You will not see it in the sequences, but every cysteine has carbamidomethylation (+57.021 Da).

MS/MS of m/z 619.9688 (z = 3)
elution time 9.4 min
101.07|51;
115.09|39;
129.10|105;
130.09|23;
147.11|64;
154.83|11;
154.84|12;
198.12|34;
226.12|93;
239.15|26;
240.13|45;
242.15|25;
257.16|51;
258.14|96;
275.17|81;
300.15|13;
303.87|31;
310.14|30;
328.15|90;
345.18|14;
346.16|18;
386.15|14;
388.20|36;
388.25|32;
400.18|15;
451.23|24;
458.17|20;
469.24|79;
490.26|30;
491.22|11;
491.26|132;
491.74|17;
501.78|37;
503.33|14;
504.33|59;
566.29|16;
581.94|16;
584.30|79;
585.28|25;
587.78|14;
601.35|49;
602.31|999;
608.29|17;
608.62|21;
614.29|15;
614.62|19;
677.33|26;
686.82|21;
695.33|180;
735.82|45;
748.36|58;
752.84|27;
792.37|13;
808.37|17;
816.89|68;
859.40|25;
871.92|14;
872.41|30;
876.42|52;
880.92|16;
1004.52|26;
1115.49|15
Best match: PQKDPCQKQACEIQK 99%
Precursor mass error: -1.5 ppm
Cleavages seen: 12 of 14
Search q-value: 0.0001
Source protein: Cx9C motif-containing protein 4 (CMC4, P56277)
Location: 2-16
Peak identities:
| m/z | ion |
|---|---|
| 695.33 | y11 2+ |
| 129.10 | y1-H2O |
| 258.14 | y2-NH3 |
| 226.12 | b2 |
| 275.17 | y2 |
| 469.24 | b4 |
| 816.89 | y13 2+ |
| 147.11 | y1 |
| 748.36 | y6 |
| 876.42 | y7 |
| 101.07 | imm Q |
| 257.16 | y2-H2O |
| 735.82 | b12 2+ |
| 198.12 | a2 |
| 388.25 | y3 |
| 872.41 | y14-NH3 2+ |
| 752.84 | y12 2+ |
| 677.33 | y5 |
| 1004.52 | y8 |
| 859.40 | y7-NH3 |
| 451.23 | b4-H2O |
| 130.09 | y1-NH3 |
| 686.82 | y11-NH3 2+ |
| 614.62 | p-NH3 3+ M+1 |
| 808.37 | y13-NH3 2+ |
| 491.74 | b8 2+ |
| 566.29 | b5 |
| 880.92 | y14 2+ |
| 614.29 | p-NH3 3+ |
| 871.92 | y14-H2O 2+ |
| 386.15 | PCQ internal |
| 792.37 | b13 2+ |

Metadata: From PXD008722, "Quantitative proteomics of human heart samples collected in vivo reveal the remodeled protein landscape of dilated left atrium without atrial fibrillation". Sample origin: Homo sapiens. Proteins were digested with trypsin. Instrument = Q Exactive; fragmentation = HCD.